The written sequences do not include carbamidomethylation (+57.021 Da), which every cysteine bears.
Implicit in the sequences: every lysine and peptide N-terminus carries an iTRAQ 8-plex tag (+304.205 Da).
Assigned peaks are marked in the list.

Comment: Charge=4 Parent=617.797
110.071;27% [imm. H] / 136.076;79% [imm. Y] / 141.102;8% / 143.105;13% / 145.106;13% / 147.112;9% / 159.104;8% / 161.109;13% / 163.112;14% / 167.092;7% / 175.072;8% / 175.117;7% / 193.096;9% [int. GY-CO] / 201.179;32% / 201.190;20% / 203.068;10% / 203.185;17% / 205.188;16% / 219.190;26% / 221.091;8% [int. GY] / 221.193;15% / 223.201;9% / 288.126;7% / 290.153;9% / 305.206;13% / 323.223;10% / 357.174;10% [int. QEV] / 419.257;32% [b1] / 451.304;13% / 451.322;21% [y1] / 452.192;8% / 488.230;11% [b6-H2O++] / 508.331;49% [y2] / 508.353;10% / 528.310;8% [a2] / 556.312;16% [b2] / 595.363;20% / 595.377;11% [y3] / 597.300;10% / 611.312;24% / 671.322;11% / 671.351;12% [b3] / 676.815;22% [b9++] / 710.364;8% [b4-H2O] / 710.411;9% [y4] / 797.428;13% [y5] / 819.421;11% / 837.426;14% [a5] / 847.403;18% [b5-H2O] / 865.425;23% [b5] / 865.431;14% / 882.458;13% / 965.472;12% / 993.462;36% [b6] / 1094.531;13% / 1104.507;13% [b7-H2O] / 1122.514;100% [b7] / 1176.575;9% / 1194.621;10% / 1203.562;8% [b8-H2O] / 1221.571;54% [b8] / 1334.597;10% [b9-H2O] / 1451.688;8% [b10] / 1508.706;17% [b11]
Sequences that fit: {"NHN[Deamidated]GHQEVMVGYSDSGK": "95%"}
PTMs: deamidation on N3
Calculated monoisotopic mass: 2467.2011 Da
Explained intensity: 58%
Bonds covered: 15 of 16
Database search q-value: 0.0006
Observed mass: 2467.159 Da

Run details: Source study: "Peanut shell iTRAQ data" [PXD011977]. The analysed material came from Arachis hypogaea. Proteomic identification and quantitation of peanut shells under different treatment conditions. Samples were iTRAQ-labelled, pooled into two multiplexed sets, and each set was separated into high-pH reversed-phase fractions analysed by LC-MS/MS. Experimental condition: run type: fraction series; material: shell; extract: high-pH reversed-phase peptide fraction; itraq channels: mixed treatment conditions. The digestion used trypsin. Tandem mass spectra were obtained on TripleTOF 5600.